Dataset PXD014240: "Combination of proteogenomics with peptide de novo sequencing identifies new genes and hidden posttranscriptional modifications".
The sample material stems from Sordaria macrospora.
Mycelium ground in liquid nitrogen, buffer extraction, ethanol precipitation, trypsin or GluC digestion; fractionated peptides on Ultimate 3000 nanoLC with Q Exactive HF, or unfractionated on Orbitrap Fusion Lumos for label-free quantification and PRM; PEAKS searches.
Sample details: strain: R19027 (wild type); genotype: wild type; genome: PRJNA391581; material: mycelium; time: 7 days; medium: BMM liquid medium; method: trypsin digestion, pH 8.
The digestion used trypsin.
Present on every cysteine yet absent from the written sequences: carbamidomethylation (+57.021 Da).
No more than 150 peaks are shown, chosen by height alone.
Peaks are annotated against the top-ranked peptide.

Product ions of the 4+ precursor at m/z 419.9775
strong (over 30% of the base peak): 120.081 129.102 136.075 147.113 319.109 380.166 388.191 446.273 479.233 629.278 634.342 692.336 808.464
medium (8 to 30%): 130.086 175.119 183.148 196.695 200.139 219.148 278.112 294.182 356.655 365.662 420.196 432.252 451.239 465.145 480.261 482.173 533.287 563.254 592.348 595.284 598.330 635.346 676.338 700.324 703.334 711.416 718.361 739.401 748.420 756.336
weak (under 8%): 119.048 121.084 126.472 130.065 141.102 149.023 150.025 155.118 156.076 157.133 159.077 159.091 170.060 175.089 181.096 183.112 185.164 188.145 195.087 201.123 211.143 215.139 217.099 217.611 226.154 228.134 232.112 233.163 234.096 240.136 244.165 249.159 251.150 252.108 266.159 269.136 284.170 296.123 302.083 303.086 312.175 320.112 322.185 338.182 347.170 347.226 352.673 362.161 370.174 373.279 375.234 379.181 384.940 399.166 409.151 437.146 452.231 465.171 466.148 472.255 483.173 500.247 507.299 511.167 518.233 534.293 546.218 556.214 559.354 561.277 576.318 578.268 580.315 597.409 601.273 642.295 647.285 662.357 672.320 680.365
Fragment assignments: 129.102 y1-H2O | 130.086 y1-NH3 | 136.075 imm. Y | 147.113 y1 | 195.087 b2 | 228.134 internal LGG | 234.096 b3-H2O | 252.108 b3 | 266.159 y2-H2O | 284.170 y2 | 338.182 internal SLH | 362.161 b4-H2O | 380.166 b4 | 451.239 a5 | 479.233 b5 | 580.315 y6-H2O | 598.330 y6 | 642.295 b6 | 711.416 y7 | 756.336 b7 | 808.464 y8
Best match: HGGQVYNIPLGGSLHK
Reliability: 0.99
Mods: none; Formula: C75H117N23O21; Theoretical neutral mass: 1675.8794 Da; Precursor error: +0.9 ppm; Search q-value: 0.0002; Protein: Proteasome subunit beta (SMACR_08650, A0A8S8ZKE0); Protein positions: 136-151; Species: Sordaria macrospora; Measured neutral mass: 1675.881 Da
Likely also present: ERVDEAIASLR (3+), giving 175.119 y1 | 375.234 y3 | 446.273 y4 | 500.247 b4 | 559.354 y5 | 700.324 b6